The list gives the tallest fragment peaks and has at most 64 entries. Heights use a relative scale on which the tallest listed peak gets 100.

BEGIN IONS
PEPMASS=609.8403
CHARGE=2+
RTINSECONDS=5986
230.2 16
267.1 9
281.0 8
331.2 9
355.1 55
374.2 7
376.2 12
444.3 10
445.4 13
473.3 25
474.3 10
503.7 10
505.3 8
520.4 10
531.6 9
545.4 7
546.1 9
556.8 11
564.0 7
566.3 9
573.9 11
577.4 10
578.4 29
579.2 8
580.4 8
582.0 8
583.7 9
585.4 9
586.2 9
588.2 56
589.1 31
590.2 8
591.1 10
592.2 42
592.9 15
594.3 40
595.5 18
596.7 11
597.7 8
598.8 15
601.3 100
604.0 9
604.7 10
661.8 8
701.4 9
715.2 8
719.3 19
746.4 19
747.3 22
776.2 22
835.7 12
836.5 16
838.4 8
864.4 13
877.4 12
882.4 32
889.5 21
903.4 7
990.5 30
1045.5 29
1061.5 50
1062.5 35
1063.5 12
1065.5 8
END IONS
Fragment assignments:
| m/z | ion |
|---|---|
| 578.4 | y4 |
| 746.4 | y6 |
| 374.2 | b2 |
| 473.3 | b3 |
| 445.4 | a3 |
| 601.3 | precursor-H2O^2 |
| 474.3 | b3 isotope |
| 579.2 | y4 isotope |
ID: [+229.1629]-SGVPAFQQR
P(correct): 40%
Precursor neutral mass: 1217.666 Da

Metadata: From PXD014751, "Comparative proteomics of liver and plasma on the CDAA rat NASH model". The sample is from Rattus norvegicus. Protease for the digest: trypsin. Data were collected with CID fragmentation on Orbitrap Fusion Lumos. Fragment m/z values are accurate only to about 0.5.